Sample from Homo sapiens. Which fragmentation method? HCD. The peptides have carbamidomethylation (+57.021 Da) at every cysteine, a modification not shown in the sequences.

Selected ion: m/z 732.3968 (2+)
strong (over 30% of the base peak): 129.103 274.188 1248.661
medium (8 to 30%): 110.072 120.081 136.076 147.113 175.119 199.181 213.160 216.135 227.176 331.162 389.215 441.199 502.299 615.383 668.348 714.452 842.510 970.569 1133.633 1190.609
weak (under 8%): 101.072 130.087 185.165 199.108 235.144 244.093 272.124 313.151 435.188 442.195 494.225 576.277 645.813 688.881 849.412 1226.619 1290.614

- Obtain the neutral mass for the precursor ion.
  1462.779 Da, the result of (m/z minus 1.00728) times 2.

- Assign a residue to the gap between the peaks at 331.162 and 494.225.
  Gap 163.063: tyrosine (Y), residue mass 163.063.

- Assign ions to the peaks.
  y1 +R: 175.119
y2 +V: 274.188
y3 +D: 389.215
y4 +L: 502.299
y5 +L: 615.383
y6 +V: 714.452
y7 +Q: 842.510
y8 +Q: 970.569
y9 +Y: 1133.633
y10 +D: 1248.661
y11++ +K: 688.881
b2 +SK: 216.135
b3 +D: 331.162
b4 +Y: 494.225
b7 +QQV: 849.412
b10 +LLD: 1190.609
b2-NH3: 199.108
b3-H2O: 313.151
internal-VL-CO: 185.165
internal-LL-CO: 199.181
internal-VL: 213.160
internal-LL: 227.176
imm. Q: 101.072
imm. Y: 136.076

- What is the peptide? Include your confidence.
  SKDYQQVLLDVR
Certainty: 99%

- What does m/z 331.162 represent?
  The ion observed at m/z 331.162 is b3. It represents the first 3 residues (SKD), charge 1+.

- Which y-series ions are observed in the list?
  y1, y2, y3, y4, y5, y6, y7, y8, y9, y10 and y11.

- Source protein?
  TBC1 domain family member 20 (TBC1D20, Q96BZ9), residues 93 to 104.

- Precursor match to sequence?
  Theoretical m/z = 732.3963, thus error = +0.7 ppm.